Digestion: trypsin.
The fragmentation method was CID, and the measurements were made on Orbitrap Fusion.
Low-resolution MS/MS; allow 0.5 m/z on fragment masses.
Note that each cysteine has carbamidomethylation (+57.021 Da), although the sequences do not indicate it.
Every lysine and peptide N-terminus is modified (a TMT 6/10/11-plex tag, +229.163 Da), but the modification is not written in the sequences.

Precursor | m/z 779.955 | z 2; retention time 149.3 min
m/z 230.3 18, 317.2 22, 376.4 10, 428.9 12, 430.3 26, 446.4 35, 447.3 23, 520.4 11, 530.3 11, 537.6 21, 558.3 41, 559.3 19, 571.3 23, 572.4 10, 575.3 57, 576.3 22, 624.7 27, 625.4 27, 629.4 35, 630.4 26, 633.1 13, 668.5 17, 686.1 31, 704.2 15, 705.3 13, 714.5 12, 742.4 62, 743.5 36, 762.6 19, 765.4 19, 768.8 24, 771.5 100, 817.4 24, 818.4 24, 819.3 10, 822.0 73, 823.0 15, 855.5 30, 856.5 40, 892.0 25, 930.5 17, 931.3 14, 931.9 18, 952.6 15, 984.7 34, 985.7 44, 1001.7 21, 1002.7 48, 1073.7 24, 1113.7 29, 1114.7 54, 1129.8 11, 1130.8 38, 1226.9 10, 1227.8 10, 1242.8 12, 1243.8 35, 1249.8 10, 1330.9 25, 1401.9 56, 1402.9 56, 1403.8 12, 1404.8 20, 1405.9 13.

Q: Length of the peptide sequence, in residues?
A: A total of 12 residues.

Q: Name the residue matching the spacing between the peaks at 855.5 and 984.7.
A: The gap equals 129.2 and corresponds to glutamate (E), which has a residue mass of 129.0.

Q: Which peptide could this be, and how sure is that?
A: SLQALIEELSAR [almost certain, 99%]

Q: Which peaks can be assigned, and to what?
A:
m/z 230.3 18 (?), 317.2 22 (b1), 376.4 10 (?), 428.9 12 (?), 430.3 26 (b2), 446.4 35 (y4), 447.3 23 (?), 520.4 11 (?), 530.3 11 (a3), 537.6 21 (?), 558.3 41 (b3), 559.3 19 (b3 isotope), 571.3 23 (?), 572.4 10 (?), 575.3 57 (y5), 576.3 22 (y5 isotope), 624.7 27 (?), 625.4 27 (?), 629.4 35 (b4), 630.4 26 (?), 633.1 13 (?), 668.5 17 (?), 686.1 31 (?), 704.2 15 (?), 705.3 13 (?), 714.5 12 (a5), 742.4 62 (b5), 743.5 36 (b5 isotope), 762.6 19 (?), 765.4 19 (?), 768.8 24 (?), 771.5 100 (?), 817.4 24 (y7), 818.4 24 (?), 819.3 10 (?), 822.0 73 (?), 823.0 15 (?), 855.5 30 (b6), 856.5 40 (?), 892.0 25 (?), 930.5 17 (y8), 931.3 14 (?), 931.9 18 (?), 952.6 15 (?), 984.7 34 (b7), 985.7 44 (?), 1001.7 21 (y9), 1002.7 48 (?), 1073.7 24 (?), 1113.7 29 (b8), 1114.7 54 (?), 1129.8 11 (y10), 1130.8 38 (?), 1226.9 10 (b9), 1227.8 10 (?), 1242.8 12 (y11), 1243.8 35 (?), 1249.8 10 (?), 1330.9 25 (?), 1401.9 56 (?), 1402.9 56 (?), 1403.8 12 (?), 1404.8 20 (?), 1405.9 13 (?).